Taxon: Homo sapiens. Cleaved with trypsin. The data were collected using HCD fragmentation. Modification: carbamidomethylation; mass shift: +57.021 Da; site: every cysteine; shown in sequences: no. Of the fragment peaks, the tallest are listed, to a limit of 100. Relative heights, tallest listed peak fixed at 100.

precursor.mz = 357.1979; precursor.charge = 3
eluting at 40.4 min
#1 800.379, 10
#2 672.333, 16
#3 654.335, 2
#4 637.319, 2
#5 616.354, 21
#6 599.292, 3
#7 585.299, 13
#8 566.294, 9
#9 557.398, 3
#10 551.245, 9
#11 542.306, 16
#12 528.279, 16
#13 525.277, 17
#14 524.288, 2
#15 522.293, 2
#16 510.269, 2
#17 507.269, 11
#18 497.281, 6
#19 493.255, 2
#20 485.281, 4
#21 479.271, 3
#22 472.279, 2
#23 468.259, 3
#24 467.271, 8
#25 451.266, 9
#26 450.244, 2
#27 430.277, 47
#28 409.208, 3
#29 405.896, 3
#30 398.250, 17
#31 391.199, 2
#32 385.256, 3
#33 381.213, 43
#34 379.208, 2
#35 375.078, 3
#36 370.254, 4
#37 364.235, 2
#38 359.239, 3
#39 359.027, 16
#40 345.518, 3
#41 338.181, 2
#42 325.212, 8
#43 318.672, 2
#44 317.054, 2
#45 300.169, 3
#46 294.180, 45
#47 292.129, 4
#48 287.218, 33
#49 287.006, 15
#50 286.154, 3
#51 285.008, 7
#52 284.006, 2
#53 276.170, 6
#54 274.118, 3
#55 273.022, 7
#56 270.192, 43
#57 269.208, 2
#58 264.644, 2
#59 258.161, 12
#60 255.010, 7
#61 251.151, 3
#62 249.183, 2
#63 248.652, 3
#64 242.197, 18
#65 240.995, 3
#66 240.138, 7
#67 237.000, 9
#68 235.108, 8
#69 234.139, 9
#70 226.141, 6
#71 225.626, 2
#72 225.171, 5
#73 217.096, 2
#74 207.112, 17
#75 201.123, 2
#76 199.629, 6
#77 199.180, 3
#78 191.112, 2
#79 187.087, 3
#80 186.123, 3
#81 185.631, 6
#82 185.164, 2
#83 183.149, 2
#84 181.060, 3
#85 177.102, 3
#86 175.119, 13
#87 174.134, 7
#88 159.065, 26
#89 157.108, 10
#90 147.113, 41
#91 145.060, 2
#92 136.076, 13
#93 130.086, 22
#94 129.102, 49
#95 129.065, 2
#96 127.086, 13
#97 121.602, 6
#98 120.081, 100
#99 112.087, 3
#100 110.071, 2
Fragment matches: 147.113 (y1) | 294.180 (y2) | 381.213 (y3) | 191.112 (y3^2) | 528.279 (y4) | 264.644 (y4^2) | 585.299 (y5) | 672.333 (y6) | 270.192 (b2) | 398.250 (b3) | 199.629 (b3^2) | 485.281 (b4) | 542.306 (b5) | 129.102 (y1-H2O) | 130.086 (y1-NH3) | 276.170 (y2-H2O) | 510.269 (y4-H2O) | 127.086 (b2-NH3^2) | 467.271 (b4-H2O) | 468.259 (b4-NH3) | 234.139 (b4-H2O^2) | 524.288 (b5-H2O) | 525.277 (b5-NH3) | 242.197 (a2) | 370.254 (a3) | 145.060 (internal-SG) | 207.112 (internal-FS-CO) | 217.096 (internal-FS-H2O) | 235.108 (internal-FS) | 274.118 (internal-SGF-H2O) | 292.129 (internal-SGF) | 112.087 (imm. R-NH3) | 120.081 (imm. F)
Peptide candidates:
* RIQSGFSFK (0.99)
Elemental formula: C49H76N14O13
Calculated mass: 1068.5716 Da
Error: +0.2 ppm
Cleavages seen: 7 of 8
Protein match: Regulator of microtubule dynamics protein 3 (RMDN3, Q96TC7)
Residues: 341-349
Organism: Homo sapiens